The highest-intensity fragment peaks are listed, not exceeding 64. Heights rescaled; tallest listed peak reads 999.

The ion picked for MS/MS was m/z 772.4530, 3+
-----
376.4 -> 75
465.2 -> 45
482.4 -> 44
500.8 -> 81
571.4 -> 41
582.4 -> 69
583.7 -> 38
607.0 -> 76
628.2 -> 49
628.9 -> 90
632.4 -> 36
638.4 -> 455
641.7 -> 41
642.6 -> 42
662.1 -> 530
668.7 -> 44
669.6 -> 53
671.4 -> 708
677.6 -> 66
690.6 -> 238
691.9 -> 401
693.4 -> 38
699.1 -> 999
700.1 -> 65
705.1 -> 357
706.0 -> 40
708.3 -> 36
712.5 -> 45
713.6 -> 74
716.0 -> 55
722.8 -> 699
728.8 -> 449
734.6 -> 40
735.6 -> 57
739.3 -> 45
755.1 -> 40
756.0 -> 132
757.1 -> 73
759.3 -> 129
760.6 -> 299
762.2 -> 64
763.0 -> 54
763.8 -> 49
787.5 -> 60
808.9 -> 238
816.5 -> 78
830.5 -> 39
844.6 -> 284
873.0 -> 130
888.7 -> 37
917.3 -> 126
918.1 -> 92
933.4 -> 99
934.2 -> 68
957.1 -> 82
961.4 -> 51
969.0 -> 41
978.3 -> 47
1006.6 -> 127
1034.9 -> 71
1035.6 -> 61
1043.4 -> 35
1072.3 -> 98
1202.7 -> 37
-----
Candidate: (tmt)-MALVDGLALLRPHAGPAVTAL
Est. probability: 0.99
Close rivals: none close
Theoretical neutral mass: 2314.3398 Da; Intensity explained: 55%; Order not fixed by the main ion series: M1-A2, L3-D5, L7-L9, L10-R11, P12-H13, P16-A17
Labelled peaks: {"y15(3+) or b8(2+)": 500.8, "y6": 571.4, "y7": 628.2, "y19(3+)": 628.9, "b17(3+)": 638.4, "b18(3+)": 671.4, "b11(2+)": 691.9, "y8": 699.1, "y8 M+1": 700.1, "b19(3+)": 705.1, "b20(3+)": 728.8, "b5": 759.3, "b13(2+)": 808.9, "b6": 816.5, "b14(2+)": 844.6, "b15(2+)": 873.0, "y10": 933.4, "y10 M+1": 934.2, "b17(2+)": 957.1, "b18(2+)": 1006.6, "y12": 1202.7}

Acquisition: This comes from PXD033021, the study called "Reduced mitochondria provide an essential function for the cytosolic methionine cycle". Organism(s): Paratrimastix pyriformis. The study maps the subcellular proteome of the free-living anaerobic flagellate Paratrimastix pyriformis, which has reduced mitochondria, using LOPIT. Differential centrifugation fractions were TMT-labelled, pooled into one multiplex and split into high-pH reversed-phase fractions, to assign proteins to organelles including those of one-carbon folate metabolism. Sample details: material: cells; tmt channels: differential centrifugation subcellular fractions (LOPIT). Digestion of the proteins employed trypsin. Spectra from Orbitrap Fusion, fragmentation method CID. MS2 resolution: low (0.5 m/z tolerance).